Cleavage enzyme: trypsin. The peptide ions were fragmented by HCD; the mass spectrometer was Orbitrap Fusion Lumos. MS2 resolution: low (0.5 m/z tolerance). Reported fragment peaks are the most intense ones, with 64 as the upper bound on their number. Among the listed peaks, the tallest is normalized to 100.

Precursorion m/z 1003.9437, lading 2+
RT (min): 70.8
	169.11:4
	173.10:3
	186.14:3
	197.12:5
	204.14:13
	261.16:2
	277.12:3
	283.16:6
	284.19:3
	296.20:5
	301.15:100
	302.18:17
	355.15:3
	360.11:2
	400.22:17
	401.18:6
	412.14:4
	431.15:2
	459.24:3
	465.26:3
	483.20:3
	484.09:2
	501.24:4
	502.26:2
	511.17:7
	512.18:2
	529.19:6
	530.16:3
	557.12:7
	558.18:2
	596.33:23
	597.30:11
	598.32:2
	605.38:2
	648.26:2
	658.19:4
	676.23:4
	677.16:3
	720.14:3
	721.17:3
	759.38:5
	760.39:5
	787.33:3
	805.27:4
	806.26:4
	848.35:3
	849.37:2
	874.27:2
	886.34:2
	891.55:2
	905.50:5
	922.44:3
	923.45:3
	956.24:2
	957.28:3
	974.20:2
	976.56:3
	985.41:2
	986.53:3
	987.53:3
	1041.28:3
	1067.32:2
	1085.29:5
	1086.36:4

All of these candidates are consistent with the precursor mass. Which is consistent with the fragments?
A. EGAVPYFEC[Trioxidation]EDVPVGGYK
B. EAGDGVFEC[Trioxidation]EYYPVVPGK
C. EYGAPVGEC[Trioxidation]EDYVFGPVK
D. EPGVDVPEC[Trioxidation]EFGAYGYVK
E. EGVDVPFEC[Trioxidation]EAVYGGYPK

Option B. Matched fragment ions of the b and y series: 1 for A, 11 for B, 1 for C, 3 for D and 2 for E.

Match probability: 0.90
Marked peaks: 173.10 (a_2), 186.14 (y_2-H2O), 204.14 (y_2), 283.16 (y_3-H2O), 301.15 (y_3), 355.15 (b_4-H2O), 400.22 (y_4), 401.18 (y_4 13C), 412.14 (b_5-H2O), 501.24 (a_6), 511.17 (b_6-H2O), 529.19 (b_6), 530.16 (b_6 13C), 596.33 (y_6), 597.30 (y_6 13C), 648.26 (a_7), 658.19 (b_7-H2O), 676.23 (b_7), 759.38 (y_7), 787.33 (b_8-H2O), 805.27 (b_8), 905.50 (y_8-NH3), 922.44 (y_8), 956.24 (b_9), 1067.32 (b_10-H2O), 1085.29 (b_10), 1086.36 (b_10 13C)